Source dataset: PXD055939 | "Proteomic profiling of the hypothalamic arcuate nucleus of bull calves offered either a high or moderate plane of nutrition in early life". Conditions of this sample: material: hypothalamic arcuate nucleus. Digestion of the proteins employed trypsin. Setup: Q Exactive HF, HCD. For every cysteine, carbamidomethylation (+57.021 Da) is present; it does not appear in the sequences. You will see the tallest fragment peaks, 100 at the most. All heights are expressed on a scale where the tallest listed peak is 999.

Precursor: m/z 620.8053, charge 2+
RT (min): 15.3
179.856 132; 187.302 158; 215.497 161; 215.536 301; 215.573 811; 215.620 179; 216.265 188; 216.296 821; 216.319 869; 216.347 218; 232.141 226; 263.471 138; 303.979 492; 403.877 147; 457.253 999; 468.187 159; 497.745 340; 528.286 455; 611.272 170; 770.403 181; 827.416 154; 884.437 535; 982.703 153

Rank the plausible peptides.
1. LDQGGNQAPQGR (0.99)

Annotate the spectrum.
457.253: y4+, 884.437: y9+, 528.286: y5+, 232.141: y2+, 770.403: y7+, 827.416: y8+

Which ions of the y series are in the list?
y2, y4, y5, y7, y8 and y9.

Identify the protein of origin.
Urea transporter 1 (SLC14A1, Q5QF96), residues 10 to 21.

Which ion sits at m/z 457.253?
Peak m/z 457.253 -> y4+: the last 4 residues (PQGR), charge 1+.